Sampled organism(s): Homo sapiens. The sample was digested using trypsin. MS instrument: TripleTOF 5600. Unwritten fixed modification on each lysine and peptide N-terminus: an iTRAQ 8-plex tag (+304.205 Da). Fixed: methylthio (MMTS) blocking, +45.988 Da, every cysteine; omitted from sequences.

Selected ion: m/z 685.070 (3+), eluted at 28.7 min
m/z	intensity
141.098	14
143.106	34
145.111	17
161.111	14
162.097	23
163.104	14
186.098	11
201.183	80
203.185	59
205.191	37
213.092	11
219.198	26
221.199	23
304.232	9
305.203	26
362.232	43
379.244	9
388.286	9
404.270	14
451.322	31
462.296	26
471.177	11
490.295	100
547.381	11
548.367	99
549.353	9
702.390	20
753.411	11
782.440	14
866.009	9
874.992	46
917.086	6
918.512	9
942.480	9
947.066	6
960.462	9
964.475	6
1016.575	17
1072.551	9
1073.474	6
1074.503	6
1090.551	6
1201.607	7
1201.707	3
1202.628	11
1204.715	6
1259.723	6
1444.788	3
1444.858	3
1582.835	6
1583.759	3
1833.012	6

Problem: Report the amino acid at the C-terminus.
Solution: K, that is, lysine.

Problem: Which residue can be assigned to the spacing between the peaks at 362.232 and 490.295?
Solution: The residue matching the gap of 128.063 is glutamine (Q), residue mass 128.059.

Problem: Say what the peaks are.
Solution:
ion	m/z
y1	451.322
y2	548.367
y4 2+	547.381
b1	362.232
b2	490.295
b6	960.462
b8 2+	753.411
a2	462.296

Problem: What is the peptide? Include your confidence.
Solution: GQPDEELKPK, 95%